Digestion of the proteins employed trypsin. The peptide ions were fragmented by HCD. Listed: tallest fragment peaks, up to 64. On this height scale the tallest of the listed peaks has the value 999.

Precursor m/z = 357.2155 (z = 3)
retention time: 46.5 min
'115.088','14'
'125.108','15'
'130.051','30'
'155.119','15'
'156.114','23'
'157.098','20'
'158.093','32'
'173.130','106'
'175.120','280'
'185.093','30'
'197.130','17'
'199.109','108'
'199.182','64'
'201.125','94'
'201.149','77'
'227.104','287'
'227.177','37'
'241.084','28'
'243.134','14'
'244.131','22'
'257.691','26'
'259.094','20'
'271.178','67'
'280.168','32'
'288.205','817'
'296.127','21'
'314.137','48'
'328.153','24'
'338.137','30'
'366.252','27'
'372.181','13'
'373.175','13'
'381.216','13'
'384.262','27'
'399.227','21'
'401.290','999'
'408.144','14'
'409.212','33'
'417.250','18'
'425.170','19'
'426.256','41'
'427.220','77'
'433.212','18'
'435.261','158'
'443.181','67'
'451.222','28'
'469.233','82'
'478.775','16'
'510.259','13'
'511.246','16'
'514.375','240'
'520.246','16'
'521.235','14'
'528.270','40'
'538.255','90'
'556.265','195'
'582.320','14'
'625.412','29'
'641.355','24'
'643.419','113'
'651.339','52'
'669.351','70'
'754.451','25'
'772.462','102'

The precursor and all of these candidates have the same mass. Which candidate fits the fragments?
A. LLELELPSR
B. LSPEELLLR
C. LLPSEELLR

B

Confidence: 99%
Labelled peaks: 157.098 -> int. SP-28 | 158.093 -> y1-17 | 173.130 -> a2 | 175.120 -> y1 | 185.093 -> int. SP | 199.109 -> int. PE-28 | 199.182 -> int. LL-28 | 201.125 -> b2 | 201.149 -> y3^2 | 227.104 -> int. PE | 227.177 -> int. LL | 241.084 -> int. EE-18 | 243.134 -> int. EL | 257.691 -> y4^2 | 259.094 -> int. EE | 271.178 -> y2-17 | 280.168 -> b3-18 | 288.205 -> y2 | 296.127 -> int. SPE-18 | 314.137 -> int. SPE | 372.181 -> int. EEL | 384.262 -> y3-17 | 399.227 -> a4 | 401.290 -> y3 | 409.212 -> b4-18 | 426.256 -> y7-18^2 | 427.220 -> b4 | 435.261 -> y7^2 | 443.181 -> int. SPEE | 469.233 -> int. PEEL | 478.775 -> y8^2 | 514.375 -> y4 | 528.270 -> a5 | 538.255 -> b5-18 | 556.265 -> b5 | 582.320 -> int. PEELL | 625.412 -> y5-18 | 641.355 -> a6 | 643.419 -> y5 | 651.339 -> b6-18 | 669.351 -> b6 | 754.451 -> y6-18 | 772.462 -> y6